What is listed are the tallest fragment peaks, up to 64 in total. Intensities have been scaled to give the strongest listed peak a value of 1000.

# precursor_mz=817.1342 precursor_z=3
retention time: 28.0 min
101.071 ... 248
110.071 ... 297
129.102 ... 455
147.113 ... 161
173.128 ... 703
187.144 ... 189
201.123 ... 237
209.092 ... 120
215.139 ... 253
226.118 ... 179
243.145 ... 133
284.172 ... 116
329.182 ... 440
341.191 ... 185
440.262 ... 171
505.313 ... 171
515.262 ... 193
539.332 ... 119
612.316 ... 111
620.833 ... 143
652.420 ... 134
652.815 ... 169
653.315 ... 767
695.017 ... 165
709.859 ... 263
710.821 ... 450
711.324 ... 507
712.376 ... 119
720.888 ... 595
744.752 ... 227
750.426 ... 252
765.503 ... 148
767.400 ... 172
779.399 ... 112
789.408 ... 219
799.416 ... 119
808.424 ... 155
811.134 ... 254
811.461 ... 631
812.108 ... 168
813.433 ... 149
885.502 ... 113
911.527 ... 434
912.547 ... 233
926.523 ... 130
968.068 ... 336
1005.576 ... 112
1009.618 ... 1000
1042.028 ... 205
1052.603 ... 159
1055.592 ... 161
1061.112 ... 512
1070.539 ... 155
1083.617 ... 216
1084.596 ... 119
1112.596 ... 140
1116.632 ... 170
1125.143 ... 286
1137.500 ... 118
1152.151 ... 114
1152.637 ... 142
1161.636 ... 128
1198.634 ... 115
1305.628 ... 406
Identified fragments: 101.071 [imm Q], 110.071 [imm H], 129.102 [y1-H2O], 147.113 [y1], 173.128 [a2], 201.123 [b2], 243.145 [int. KN], 284.172 [y2], 329.182 [b3], 341.191 [y3], 440.262 [y4], 505.313 [y9^2], 515.262 [b4], 539.332 [y5], 652.420 [y6], 712.376 [b12-NH3^2], 720.888 [b12^2], 750.426 [y19^3], 765.503 [y7], 799.416 [b7], 811.134 [precursor-H2O^3], 811.461 [precursor-NH3^3], 911.527 [y16^2], 968.068 [y17^2], 1005.576 [b17^2], 1009.618 [y9], 1052.603 [y18-NH3^2], 1061.112 [y18^2], 1070.539 [b9], 1083.617 [b19^2], 1116.632 [y19-NH3^2], 1125.143 [y19^2], 1152.151 [b20^2], 1198.634 [b10]
Putative peptide: SIQWLGNRDKNKPFLLVVGHK, near certain
Mods: none | Chemical formula: C113H181N33O28 | Calculated monoisotopic mass: 2448.3754 Da | Precursor mass error: +2.2 ppm | Intensity explained: 60% | Cleavages seen: 15 of 20 | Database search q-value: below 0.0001 | Protein: Sulfatase (Amuc_1074, B2UR15) | Residues: 183-203 | Organism: Akkermansia muciniphila | Measured neutral mass: 2448.381 Da

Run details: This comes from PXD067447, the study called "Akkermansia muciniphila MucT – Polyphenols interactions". The sample under study is from Akkermansia muciniphila ATCC BAA-835. enzyme=trypsin. These are HCD spectra acquired on Orbitrap Exploris 480.